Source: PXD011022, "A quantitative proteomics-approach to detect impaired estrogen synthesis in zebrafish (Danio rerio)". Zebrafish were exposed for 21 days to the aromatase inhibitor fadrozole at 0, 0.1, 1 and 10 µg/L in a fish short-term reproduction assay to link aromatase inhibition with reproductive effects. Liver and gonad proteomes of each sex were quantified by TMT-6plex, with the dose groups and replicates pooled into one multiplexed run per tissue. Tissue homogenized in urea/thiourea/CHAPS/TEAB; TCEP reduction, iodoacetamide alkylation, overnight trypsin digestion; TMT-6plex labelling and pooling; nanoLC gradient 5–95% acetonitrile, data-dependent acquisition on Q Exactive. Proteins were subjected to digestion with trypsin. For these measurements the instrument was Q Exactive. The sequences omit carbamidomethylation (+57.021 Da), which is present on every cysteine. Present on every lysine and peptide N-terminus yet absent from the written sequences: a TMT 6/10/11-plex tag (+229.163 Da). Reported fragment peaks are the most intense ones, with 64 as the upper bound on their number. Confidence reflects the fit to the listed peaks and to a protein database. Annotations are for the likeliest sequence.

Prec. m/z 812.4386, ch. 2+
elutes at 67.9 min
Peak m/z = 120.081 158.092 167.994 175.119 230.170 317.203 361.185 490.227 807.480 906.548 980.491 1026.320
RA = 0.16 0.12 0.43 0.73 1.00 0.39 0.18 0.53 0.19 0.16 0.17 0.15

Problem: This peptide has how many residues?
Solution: The peptide is 12 residues long.

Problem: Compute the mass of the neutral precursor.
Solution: 1622.863 Da, calculated as (m/z − 1.00728) × 2.

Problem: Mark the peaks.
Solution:
175.119	y1
361.185	y3
490.227	y4
317.203	b1
807.480	b5
906.548	b6
158.092	y1-NH3
230.170	intact tag

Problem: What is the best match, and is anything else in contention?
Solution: SITYLVLDEADR
ID confidence: 99%
Could also be: n/a

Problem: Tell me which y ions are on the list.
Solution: y1, y3 and y4.

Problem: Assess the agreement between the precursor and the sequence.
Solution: The calculated m/z is 812.4432, so the error is -5.7 ppm.

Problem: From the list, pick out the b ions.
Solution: b1, b5 and b6.

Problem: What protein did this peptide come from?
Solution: RNA helicase (ddx43, B8A609), residues 425 to 436.